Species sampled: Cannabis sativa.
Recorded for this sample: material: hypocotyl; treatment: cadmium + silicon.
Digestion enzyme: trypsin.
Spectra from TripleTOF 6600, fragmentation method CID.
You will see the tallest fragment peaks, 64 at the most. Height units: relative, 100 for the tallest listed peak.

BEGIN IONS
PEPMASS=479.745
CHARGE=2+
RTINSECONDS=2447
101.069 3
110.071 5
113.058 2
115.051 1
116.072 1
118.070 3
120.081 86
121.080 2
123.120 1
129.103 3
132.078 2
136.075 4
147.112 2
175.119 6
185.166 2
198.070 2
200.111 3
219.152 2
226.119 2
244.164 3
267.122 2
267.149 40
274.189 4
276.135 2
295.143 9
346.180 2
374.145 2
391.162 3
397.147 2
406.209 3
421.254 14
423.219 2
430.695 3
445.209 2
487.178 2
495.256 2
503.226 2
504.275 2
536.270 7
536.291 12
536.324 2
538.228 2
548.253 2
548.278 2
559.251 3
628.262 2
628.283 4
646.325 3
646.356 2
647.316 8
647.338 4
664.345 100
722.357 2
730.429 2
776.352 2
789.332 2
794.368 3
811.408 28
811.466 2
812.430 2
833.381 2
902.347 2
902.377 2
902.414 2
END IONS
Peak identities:
ion	m/z
y1	175.12
y2	274.19
y3	421.25
y5	664.35
y6	811.41
y6^2	406.21
b2	295.14
b4	538.23
y5-18	646.33
y5-17	647.32
a2	267.15
internal FQ	276.14
internal FQD	391.16
immonium Q	101.07
immonium F	120.08
Candidate: FFQDFVR (near certain, 99%)
Modifications: none; Monoisotopic mass: 957.4709 Da; Matched intensity: 73%; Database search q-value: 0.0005; Neutral mass: 957.475 Da; Order not fixed by the main ion series: Q3-D4